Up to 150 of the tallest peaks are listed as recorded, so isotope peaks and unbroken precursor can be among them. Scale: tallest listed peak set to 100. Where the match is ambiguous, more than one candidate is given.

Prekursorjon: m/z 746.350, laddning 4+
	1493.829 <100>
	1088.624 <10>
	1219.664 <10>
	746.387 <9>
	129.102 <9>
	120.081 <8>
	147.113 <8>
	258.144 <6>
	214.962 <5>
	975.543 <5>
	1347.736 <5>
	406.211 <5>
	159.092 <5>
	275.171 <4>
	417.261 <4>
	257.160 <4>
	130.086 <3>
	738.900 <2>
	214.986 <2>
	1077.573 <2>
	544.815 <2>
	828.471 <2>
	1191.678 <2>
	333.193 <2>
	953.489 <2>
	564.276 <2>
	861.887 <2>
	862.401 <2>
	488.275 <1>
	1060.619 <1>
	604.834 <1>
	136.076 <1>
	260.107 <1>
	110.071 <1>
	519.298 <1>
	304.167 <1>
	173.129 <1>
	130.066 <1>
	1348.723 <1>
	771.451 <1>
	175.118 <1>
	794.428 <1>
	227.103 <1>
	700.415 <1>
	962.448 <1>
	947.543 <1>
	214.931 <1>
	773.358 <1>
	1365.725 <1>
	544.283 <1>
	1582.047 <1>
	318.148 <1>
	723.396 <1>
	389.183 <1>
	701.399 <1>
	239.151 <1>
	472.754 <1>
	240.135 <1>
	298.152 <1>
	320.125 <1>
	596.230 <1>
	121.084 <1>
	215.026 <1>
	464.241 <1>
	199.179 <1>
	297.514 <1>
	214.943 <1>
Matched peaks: 110.07 imm. H; 120.08 imm. F; 121.08 imm. F iso1; 129.10 a2+; 130.09 y1-NH3+; 136.08 imm. Y; 147.11 y1+; 159.09 imm. W; 304.17 b3+; 333.19 y2+; 464.24 y3+; 564.28 y8++; 861.89 y13++; 862.40 b15-NH3++
Sequences that fit:
1. VGFVFREHNSSPGYYDGRYWTMWK	0.60
Neutral mass: 2981.371 Da

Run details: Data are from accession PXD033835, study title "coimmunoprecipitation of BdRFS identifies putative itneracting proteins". Taxonomy: Brachypodium distachyon. Sample conditions: material: leaf; health: healthy; extract: co-immunoprecipitation eluate, in-gel trypsin digest. Digestion of the proteins employed trypsin. Measurements were performed with Q Exactive HF as the instrument. Where isotope peaks gave a fragment's charge, it was converted to its singly charged m/z.